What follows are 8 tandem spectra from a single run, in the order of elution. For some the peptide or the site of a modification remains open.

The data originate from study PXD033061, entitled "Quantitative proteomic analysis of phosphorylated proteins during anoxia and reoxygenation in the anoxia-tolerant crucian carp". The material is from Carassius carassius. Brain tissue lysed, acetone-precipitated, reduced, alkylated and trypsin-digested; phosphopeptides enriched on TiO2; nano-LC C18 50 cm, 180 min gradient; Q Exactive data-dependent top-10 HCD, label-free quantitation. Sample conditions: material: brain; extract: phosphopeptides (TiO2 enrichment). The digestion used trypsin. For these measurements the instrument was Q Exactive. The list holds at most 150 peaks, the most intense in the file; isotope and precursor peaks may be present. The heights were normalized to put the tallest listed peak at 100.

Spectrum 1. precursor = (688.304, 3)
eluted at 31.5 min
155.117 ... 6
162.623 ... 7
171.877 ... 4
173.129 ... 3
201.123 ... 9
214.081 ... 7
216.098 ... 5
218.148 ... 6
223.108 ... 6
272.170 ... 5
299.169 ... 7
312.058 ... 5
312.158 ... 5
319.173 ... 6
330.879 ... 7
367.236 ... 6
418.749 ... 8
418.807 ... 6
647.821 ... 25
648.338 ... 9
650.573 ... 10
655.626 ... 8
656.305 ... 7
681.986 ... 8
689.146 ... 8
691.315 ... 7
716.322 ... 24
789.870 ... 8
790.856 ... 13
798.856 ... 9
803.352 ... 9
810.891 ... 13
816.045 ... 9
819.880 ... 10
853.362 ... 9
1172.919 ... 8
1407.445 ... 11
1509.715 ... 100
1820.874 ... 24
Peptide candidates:
1. S(+79.97)GSLESQSQLLHSHC(+57.02)ANK - low, 45%
2. SGS(+79.97)LESQSQLLHSHC(+57.02)ANK - low, 40%
3. none of these - very low, 15%
Peaks accounted for, assuming the first:
173.129  int. SL-CO
201.123  int. SL
214.081  b3-H3PO4
216.098  int. SQ
312.058  b3
647.821  y11++
716.322  y6
810.891  y14-H2O++
819.880  y14++
853.362  y7
1509.715  y13
1820.874  y16-H2O

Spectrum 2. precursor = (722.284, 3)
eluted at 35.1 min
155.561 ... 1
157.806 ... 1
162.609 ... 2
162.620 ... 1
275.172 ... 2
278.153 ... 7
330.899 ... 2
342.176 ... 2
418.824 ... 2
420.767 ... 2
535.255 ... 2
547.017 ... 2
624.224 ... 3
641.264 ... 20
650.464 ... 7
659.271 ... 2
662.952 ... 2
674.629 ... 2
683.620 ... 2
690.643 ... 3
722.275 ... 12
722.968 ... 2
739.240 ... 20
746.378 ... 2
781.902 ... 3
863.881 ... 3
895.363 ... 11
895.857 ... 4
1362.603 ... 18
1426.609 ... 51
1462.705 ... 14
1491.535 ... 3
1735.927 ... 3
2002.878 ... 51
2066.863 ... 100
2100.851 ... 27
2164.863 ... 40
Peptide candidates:
1. RGS(+79.97)QDDPFNM(+15.99)DRDQEMK - fairly high, 90%
Molecular formula: C82H130N27O36PS2; Matched intensity: 31%
Peaks accounted for:
278.153  y2
535.255  y4
641.264  b6-H3PO4
739.240  b6
895.363  b15-H3PO4++
895.857  b15-H3PO4++ isotope
1362.603  y11-CH4SO
1426.609  y11

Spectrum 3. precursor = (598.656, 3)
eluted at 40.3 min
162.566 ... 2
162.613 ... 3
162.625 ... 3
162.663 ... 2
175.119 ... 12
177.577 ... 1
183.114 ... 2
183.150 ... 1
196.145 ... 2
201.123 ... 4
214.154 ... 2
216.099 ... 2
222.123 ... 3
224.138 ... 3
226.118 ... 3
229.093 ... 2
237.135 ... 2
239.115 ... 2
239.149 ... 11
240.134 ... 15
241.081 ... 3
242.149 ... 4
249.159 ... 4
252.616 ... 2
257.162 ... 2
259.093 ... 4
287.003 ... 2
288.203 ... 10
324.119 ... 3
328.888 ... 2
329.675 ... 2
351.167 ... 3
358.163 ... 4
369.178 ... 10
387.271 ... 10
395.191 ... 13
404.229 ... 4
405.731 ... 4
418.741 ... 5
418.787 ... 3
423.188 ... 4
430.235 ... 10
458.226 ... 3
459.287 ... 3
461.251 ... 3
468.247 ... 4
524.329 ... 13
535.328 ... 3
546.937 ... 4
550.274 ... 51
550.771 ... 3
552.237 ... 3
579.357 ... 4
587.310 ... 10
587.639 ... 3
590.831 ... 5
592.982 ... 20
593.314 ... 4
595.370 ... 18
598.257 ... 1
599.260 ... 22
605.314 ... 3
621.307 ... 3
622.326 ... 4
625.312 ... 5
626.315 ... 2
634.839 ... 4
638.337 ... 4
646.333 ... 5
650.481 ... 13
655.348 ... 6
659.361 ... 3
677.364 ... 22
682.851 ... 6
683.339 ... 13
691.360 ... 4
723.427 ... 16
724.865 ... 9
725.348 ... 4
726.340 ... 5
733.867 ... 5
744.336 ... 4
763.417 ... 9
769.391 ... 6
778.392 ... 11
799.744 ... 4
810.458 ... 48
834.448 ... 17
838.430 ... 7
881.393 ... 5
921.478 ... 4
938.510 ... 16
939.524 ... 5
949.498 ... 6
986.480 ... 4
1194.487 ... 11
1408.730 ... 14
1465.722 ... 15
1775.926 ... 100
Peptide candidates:
1. QKEVEELQSQAHVLR - high, 99%
Molecular formula: C76H128N24O26; Matched intensity: 35%
Peaks accounted for:
175.119  y1
239.149  b2-H2O
240.134  b2-NH3
257.162  b2
288.203  y2
358.163  int. EVE
369.178  b3-NH3
387.271  y3
405.731  y7++
458.226  int. ELQS
461.251  y8-NH3++
468.247  b4-NH3
524.329  y4
590.831  y10++
592.982  precursor-NH3+++
593.314  precursor-NH3+++ isotope
595.370  y5
646.333  y11-H2O++
655.348  y11++
723.427  y6
725.348  b6-H2O
726.340  b6-NH3
769.391  y13++
810.458  y7
838.430  b7-H2O
921.478  y8-NH3
938.510  y8
1408.730  y12

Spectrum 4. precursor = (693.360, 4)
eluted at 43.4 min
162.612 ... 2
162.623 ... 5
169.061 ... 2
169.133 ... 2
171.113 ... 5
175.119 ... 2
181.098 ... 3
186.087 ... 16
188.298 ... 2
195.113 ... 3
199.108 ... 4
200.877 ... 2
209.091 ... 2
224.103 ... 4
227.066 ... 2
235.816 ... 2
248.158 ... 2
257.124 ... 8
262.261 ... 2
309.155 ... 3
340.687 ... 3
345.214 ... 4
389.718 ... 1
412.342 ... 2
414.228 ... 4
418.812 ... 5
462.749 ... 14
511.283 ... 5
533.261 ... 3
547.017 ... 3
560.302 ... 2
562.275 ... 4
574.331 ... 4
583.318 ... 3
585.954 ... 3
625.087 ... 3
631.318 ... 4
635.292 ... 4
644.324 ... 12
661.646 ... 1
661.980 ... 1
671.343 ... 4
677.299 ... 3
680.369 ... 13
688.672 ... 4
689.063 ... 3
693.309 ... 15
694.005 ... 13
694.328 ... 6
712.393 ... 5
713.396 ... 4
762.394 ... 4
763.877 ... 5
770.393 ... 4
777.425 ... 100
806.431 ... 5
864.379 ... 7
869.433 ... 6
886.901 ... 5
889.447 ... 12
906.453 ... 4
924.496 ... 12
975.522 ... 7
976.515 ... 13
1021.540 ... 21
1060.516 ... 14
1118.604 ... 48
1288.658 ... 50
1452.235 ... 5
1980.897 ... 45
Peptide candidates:
1. ANAPPPLKKPSSIES(+79.97)PTPTPPHTPTK - low, 55%
2. ANAPPPLKKPSSIESPT(+79.97)PTPPHTPTK - very low, 20%
3. ANAPPPLKKPSS(+79.97)IESPTPTPPHTPTK - very low, 5%
4. none of these - very low, 20%
Peaks accounted for, assuming the first:
169.061  b2-NH3
186.087  b2
195.113  y5+++
248.158  y2
257.124  b3
340.687  y6++
345.214  y3
533.261  b15+++
583.318  y5
631.318  int. PTPPHT
680.369  y6
777.425  y7
806.431  y22+++
889.447  b17-H2O++
975.522  y9

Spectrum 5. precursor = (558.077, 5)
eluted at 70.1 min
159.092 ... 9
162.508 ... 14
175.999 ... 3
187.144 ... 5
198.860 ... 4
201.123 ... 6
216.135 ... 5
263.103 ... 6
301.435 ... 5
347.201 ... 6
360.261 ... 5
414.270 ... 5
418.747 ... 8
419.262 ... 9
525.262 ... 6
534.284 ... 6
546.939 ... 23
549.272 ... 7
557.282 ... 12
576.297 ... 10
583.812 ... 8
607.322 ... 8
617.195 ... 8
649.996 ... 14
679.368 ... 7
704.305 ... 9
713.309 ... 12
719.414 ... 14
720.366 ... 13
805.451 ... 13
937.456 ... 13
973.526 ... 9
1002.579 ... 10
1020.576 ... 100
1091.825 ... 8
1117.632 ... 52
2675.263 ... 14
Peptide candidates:
1. SKVVLQHLDPPFGTDNC(+57.02)SAWDSGKK - fairly high, 90%
Molecular formula: C122H188N34O39S; Matched intensity: 50%
Peaks accounted for:
159.092  imm. W
216.135  b2
414.270  b4
419.262  y4
534.284  y5
704.305  y13-H2O++
713.309  y13++
720.366  y6
1002.579  b9-H2O
1020.576  b9
1117.632  b10

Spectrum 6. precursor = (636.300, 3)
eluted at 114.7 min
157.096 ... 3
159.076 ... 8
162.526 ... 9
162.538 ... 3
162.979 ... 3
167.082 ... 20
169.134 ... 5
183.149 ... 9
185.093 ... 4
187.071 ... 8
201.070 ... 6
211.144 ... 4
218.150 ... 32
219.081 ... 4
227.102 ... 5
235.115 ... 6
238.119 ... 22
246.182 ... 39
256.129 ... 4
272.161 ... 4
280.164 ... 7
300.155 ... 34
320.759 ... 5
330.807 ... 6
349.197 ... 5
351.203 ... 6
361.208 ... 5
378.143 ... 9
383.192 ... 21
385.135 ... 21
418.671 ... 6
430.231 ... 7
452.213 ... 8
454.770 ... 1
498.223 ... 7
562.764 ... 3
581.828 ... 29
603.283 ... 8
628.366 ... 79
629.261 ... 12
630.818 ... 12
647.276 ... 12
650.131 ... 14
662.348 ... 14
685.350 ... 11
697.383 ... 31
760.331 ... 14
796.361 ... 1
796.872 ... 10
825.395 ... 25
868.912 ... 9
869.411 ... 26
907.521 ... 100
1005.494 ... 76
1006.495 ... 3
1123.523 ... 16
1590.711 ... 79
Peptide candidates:
1. ADIMSEPSAPIS(+79.97)PGLDVK - fairly high, 90%
Molecular formula: C79H132N19O31PS; Matched intensity: 70%
Peaks accounted for:
157.096  int. PS-CO
159.076  a2
167.082  int. PS-H2O
183.149  int. PI-CO
185.093  int. PS
187.071  b2
201.070  int. MS-H2O
211.144  int. PI
219.081  int. MS
227.102  int. EP
238.119  int. PSA-H2O
246.182  y2
256.129  int. PSA
272.161  a3
300.155  b3
349.197  y7-H3PO4++
361.208  y3
378.143  int. PIS(+79.97)
383.192  int. PGLD
581.828  y12-H3PO4++
628.366  y6
629.261  b6-H2O
630.818  y12++
647.276  b6
697.383  y7-H3PO4
907.521  y9-H3PO4
1005.494  y9
1006.495  y9 isotope
1590.711  y15-NH3

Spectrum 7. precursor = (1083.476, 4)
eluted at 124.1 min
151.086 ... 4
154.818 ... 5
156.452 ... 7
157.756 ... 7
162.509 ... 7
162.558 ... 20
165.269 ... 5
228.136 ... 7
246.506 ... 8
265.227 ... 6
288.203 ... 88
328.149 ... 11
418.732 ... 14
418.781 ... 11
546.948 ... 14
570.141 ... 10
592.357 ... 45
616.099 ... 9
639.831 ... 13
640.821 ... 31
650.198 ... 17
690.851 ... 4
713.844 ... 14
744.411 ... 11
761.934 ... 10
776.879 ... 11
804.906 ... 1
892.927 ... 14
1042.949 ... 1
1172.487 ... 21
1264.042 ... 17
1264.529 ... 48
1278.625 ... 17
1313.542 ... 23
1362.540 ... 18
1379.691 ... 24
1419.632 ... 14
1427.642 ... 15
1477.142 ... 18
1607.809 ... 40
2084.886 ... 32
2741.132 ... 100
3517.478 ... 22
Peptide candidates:
1. HKLNVPETMTEVLDVS(+79.97)DEEGEDTMTGDGGEYLRAEDLR - low, 45%
2. HKLNVPETMTEVLDVSDEEGEDT(+79.97)MTGDGGEYLRAEDLR - very low, 10%
3. HKLNVPETMTEVLDVSDEEGEDTMT(+79.97)GDGGEYLRAEDLR - very low, 5%
4. none of these - low, 40%
Peaks accounted for, assuming the first:
288.203  y2
328.149  int. PET
592.357  b5
639.831  y11++
640.821  b11++
1042.949  y19++
1264.042  y23-H3PO4++
1278.625  y11
1313.542  y24-H3PO4++
1362.540  y24++
1379.691  b12
1427.642  y26-H3PO4++
1477.142  y27-H3PO4++
1607.809  b14
2084.886  y19
2741.132  y25-H3PO4

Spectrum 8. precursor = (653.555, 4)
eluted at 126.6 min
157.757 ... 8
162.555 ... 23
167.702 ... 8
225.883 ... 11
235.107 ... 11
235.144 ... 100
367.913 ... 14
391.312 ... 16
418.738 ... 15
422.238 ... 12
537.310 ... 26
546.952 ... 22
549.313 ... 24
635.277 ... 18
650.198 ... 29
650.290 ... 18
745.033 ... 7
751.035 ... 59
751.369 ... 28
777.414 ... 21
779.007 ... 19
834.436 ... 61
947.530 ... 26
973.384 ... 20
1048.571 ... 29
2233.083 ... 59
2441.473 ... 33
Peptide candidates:
1. YVTDRFDS(+79.97)QSFHTIGVEFLNR - very low, 35%
2. YVTDRFDSQS(+79.97)FHTIGVEFLNR - very low, 25%
3. YVT(+79.97)DRFDSQSFHTIGVEFLNR - very low, 25%
Peaks accounted for, assuming the first:
235.144  a2
549.313  y4
777.414  y6
834.436  y7
947.530  y8
1048.571  y9